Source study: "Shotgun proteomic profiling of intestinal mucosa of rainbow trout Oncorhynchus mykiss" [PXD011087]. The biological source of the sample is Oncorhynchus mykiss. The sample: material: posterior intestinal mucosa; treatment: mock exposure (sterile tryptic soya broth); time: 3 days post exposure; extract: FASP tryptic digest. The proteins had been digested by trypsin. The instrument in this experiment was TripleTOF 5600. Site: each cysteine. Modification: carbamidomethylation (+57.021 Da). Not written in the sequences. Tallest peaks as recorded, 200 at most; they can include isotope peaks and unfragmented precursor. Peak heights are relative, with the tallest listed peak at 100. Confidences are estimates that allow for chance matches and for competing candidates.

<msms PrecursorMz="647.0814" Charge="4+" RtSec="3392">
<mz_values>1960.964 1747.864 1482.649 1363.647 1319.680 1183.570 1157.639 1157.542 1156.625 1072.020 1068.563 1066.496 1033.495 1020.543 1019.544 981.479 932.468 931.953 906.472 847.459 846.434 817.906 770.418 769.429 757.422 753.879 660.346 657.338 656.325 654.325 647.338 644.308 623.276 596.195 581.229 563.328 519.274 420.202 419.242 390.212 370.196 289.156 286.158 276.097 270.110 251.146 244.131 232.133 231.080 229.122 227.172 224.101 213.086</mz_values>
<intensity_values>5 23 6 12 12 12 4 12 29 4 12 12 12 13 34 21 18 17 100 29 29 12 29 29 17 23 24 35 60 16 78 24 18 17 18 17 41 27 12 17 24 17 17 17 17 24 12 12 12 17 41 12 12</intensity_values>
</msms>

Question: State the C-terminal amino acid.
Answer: Arginine, written R.

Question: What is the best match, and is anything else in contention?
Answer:
- LILNDGPDGGQSVYHIHIHVMGGR [0.99]

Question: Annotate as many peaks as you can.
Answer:
906.472,y8
656.325,y6
227.172,b2
519.274,y5
1019.544,y9
769.429,y7
1156.625,y10
420.202,y4
660.346,y11++
1747.864,y16
270.110,DGP internal
289.156,y3
931.953,y17++
1020.543,y9 M+1
1319.680,y11
213.086,PD internal
1066.496,y20++

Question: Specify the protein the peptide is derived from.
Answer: Histidine triad nucleotide binding protein 1 (hint1, A0A060XN24), residues 96 to 119.

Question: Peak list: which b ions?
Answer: b2.

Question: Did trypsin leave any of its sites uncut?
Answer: No.

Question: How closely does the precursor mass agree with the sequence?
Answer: Taking 647.0815 as the calculated m/z, the error equals -0.1 ppm.